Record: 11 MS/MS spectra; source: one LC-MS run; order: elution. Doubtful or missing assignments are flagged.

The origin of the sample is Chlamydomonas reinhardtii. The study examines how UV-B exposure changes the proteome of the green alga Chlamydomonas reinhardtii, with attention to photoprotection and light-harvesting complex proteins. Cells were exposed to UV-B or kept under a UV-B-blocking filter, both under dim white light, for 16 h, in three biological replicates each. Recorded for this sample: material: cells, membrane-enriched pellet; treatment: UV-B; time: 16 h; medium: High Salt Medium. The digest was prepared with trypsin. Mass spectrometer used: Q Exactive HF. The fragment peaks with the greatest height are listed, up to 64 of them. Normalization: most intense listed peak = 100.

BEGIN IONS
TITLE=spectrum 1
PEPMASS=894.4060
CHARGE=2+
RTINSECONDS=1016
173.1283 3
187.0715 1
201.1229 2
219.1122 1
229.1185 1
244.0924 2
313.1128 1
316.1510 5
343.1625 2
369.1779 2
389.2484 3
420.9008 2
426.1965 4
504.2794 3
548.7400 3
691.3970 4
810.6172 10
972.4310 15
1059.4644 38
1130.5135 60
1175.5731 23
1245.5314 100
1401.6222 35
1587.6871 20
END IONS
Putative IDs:
- SIDAGVDASD(-18.01)DQQDITR (0.40)
- SIDAGVDASDD(-18.01)QQDITR (0.40)
- anything else (0.20)
Positional isomers that this scan does not fully resolve.
What each peak is for the first candidate: 173.13 a2; 187.07 int(DA); 201.12 b2; 229.12 int(ID); 244.09 int(DQ); 316.15 b3; 343.16 int(DAGV); 369.18 b4-H2O; 389.25 y3; 426.20 b5-H2O; 504.28 y4; 972.43 y8; 1059.46 y9; 1130.51 y10; 1245.53 y11; 1401.62 y13; 1587.69 y15

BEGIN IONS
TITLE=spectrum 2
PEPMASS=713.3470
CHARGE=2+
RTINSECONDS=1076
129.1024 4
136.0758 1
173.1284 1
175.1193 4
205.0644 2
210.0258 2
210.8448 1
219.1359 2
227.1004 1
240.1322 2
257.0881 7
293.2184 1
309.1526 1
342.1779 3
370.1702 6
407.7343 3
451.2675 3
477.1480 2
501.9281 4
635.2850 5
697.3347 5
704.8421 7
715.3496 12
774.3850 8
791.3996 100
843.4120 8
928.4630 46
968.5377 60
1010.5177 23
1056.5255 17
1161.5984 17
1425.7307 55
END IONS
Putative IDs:
- (+27.99)-NNLQHPNEYIR (0.90)
What each peak is: 136.08 immonium Y; 175.12 y1; 257.09 b2; 342.18 a3; 370.17 b3; 451.27 y3; 635.29 b5; 704.84 parent-NH3++; 774.39 y6-NH3; 791.40 y6; 928.46 y7; 1056.53 y8

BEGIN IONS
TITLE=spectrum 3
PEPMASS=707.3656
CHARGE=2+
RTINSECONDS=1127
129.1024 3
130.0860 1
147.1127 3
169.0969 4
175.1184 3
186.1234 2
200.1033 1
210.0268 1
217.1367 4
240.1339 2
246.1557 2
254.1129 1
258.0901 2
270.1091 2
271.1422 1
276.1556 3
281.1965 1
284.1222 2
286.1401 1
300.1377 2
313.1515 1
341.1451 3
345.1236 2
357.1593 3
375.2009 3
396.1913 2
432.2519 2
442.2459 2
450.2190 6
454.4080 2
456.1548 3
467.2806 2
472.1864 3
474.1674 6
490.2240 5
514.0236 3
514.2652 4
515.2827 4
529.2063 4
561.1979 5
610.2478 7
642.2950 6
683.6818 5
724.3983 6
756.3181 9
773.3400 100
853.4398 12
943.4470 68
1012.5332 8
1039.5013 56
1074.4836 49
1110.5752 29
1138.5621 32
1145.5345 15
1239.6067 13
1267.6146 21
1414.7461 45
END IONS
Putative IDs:
- (+27.99)-VETRPLEEGVEK (0.80)
- anything else (0.20)
What each peak is: 129.10 y1-H2O; 130.09 y1-NH3; 147.11 y1; 276.16 y2; 286.14 int(EGV); 514.27 b4; 724.40 b6; 853.44 b7; 1039.50 b9; 1110.58 a10; 1138.56 b10; 1267.61 b11

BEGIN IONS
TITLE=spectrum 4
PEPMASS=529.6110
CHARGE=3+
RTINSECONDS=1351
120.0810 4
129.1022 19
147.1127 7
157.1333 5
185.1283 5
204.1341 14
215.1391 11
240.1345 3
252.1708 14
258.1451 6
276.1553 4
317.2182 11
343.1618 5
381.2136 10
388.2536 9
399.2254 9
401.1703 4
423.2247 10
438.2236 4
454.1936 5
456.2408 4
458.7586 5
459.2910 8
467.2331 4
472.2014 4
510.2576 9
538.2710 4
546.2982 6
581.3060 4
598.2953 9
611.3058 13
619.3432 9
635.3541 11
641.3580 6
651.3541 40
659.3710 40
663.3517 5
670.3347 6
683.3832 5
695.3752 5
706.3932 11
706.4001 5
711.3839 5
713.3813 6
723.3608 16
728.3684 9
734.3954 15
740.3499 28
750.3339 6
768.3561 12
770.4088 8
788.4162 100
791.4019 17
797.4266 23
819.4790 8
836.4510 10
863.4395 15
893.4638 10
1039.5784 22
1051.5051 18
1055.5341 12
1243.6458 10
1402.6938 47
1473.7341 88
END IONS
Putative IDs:
- IAVD(-18.01)RNPVETSFEK (0.85)
- anything else (0.15)
What each peak is: 120.08 immonium F; 129.10 y1-H2O; 147.11 y1; 157.13 a2; 185.13 b2; 258.15 y2-H2O; 276.16 y2; 381.21 b4; 423.22 y3; 467.23 int(VD(-18.01)RN); 510.26 y4; 611.31 y5; 651.35 b6; 728.37 y13-H2O++; 740.35 y6; 1402.69 y12; 1473.73 y13

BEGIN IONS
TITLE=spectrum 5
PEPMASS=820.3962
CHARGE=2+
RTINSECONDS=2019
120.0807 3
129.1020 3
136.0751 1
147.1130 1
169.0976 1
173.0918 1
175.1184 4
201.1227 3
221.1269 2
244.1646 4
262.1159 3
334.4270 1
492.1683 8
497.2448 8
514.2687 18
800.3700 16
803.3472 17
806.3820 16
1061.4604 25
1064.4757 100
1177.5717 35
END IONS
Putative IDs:
- VTFNLGNSYEPNQR via the M+1 peak (0.90)
What each peak is: 120.08 immonium F; 136.08 immonium Y; 175.12 y1; 201.12 b2; 262.12 int(FN); 497.24 y4-NH3; 514.27 y4; 806.38 y6; 1064.48 y9; 1177.57 y10

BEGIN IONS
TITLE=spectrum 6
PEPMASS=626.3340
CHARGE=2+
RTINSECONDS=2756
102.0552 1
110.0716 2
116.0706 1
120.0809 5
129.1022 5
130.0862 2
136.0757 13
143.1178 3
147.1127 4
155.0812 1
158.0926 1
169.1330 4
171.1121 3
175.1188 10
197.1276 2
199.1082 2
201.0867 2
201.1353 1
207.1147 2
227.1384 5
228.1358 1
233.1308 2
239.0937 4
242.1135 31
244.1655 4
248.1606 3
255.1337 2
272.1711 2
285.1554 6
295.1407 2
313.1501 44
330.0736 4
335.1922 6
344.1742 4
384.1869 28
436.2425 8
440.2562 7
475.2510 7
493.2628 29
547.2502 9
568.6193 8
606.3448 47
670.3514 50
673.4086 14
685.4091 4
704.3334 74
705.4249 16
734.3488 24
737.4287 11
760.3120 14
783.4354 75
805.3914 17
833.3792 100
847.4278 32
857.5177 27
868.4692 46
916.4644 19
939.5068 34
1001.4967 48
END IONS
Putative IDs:
- (+27.99)-VNAAYVIGTSTK (0.90)
What each peak is: 129.10 y1-H2O; 130.09 y1-NH3; 136.08 immonium Y; 147.11 y1; 242.11 b2; 248.16 y2; 285.16 a3; 295.14 b3-H2O; 313.15 b3; 335.19 y3; 384.19 b4; 436.24 y4; 475.25 y5-H2O; 493.26 y5; 547.25 b5; 606.34 y6; 868.47 y8; 939.51 y9

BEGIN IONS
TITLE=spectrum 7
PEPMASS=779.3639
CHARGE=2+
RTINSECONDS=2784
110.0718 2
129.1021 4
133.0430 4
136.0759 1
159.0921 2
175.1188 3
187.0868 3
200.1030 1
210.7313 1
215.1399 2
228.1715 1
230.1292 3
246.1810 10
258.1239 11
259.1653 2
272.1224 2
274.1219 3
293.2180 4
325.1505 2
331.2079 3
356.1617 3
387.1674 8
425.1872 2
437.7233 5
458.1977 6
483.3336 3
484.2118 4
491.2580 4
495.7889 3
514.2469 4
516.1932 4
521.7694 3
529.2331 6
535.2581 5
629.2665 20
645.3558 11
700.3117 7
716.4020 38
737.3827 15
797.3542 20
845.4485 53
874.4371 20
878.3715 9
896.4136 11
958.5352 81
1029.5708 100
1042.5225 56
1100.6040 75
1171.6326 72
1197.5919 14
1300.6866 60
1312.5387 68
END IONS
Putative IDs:
- C(+39.99)VIC(+57.02)PAHGTAFDVK (0.40)
- anything else (0.60)
What each peak is: 110.07 immonium H; 129.10 y1-H2O; 133.04 immonium C(cam); 228.17 y2-H2O; 246.18 y2; 356.16 b3; 437.72 y8++; 516.19 b4; 521.77 y10++; 535.26 int(PAHGTA); 737.38 y7; 874.44 y8; 878.37 b8; 1042.52 y10; 1312.54 b12

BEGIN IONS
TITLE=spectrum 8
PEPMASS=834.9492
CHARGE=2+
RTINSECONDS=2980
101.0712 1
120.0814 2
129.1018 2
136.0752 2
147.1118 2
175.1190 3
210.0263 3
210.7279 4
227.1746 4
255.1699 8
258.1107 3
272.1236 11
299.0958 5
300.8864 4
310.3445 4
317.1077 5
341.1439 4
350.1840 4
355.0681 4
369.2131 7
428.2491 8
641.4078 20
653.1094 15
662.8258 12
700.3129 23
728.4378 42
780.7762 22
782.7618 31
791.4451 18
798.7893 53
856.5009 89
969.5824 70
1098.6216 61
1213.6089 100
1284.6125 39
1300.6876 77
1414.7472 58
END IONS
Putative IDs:
- (+27.99)-LINSDEIQSAVRPAK (0.85)
- anything else (0.15)
What each peak is: 101.07 immonium Q; 129.10 y1-H2O; 147.11 y1; 227.17 a2; 255.17 b2; 299.10 int(NSD-H2O); 317.11 int(NSD); 369.21 b3; 641.41 y6; 700.31 b6; 728.44 y7; 856.50 y8; 969.58 y9; 1098.62 y10; 1300.69 y12; 1414.75 y13

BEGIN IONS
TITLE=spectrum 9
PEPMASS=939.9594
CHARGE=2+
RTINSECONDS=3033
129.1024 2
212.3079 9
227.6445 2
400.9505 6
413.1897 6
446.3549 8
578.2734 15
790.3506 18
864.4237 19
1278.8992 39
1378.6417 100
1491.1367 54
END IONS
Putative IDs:
- LSGLEPLNYTPDASNMR via the M+1 peak (0.60)
- anything else (0.40)
What each peak is: 578.27 y5; 790.35 y7; 1378.64 y12

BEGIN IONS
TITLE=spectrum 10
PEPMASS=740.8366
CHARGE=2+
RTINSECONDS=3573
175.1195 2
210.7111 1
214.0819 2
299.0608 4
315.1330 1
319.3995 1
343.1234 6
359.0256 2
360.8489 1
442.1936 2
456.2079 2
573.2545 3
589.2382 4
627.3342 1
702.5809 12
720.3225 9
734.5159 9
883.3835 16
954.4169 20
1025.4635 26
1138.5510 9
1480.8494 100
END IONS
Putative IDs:
- (+27.99)-NAELAAYFTHC(+57.02)R (0.85)
- anything else (0.15)
What each peak is: 175.12 y1; 214.08 b2; 315.13 a3; 343.12 b3; 442.19 y6++; 456.21 b4; 573.25 y4; 720.32 y5; 883.38 y6; 954.42 y7; 1025.46 y8; 1138.55 y9

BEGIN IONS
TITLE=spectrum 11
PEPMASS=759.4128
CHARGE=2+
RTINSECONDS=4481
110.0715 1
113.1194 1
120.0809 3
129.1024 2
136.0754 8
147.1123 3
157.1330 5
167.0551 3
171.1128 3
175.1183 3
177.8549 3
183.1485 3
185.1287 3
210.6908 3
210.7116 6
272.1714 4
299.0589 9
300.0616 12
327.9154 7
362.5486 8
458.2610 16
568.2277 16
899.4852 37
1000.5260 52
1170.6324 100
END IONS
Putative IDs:
- ALYGLTDAAALTD(-18.01)LK (0.30)
- ALYGLTDAAALT(-18.01)DLK (0.05)
- anything else (0.65)
Positional isomers that this scan does not fully resolve.
What each peak is for the first candidate: 129.10 y1-H2O; 136.08 immonium Y; 147.11 y1; 157.13 a2; 171.11 int(GL); 185.13 b2; 458.26 y4; 899.49 y9; 1000.53 y10; 1170.63 y12